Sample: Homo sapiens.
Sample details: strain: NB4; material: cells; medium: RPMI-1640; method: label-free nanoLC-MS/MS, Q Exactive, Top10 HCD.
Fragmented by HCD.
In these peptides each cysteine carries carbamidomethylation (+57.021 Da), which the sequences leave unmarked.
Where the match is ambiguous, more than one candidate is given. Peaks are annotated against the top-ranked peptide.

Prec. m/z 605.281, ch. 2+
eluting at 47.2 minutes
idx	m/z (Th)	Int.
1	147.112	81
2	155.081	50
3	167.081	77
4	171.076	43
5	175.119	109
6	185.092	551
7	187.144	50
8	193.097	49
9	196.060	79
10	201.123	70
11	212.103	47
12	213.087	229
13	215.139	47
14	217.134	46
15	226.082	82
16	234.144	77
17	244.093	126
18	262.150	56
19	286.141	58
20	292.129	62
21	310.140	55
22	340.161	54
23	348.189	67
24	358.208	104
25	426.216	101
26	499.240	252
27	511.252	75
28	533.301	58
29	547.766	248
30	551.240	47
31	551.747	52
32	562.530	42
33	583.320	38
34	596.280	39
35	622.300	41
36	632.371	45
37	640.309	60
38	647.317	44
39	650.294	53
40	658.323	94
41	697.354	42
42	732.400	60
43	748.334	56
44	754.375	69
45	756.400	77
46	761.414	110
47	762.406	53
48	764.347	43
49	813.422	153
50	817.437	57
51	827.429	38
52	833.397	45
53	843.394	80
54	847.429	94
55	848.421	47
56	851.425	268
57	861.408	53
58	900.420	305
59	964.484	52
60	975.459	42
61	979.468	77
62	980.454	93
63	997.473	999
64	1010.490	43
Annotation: 147.11 -> y1 | 234.14 -> y2 | 348.19 -> y3 | 511.25 -> y4 | 658.32 -> y5 | 843.39 -> y7 | 900.42 -> y8 | 997.47 -> y9 | 499.24 -> y9^2+ | 547.77 -> y10^2+ | 213.09 -> b2 | 310.14 -> b3 | 640.31 -> y5-H2O | 979.47 -> y9-H2O | 980.45 -> y9-NH3 | 292.13 -> b3-H2O | 185.09 -> a2 | 596.28 -> prec-H2O^2+ | 155.08 -> internal-PG | 212.10 -> internal-PGG | 340.16 -> internal-PGGQ | 650.29 -> internal-PGGQFY
Best candidate: DPPGGQFYNSK, confident
Formula: C54H76N14O18
Species: Homo sapiens
Observed mass: 1208.547 Da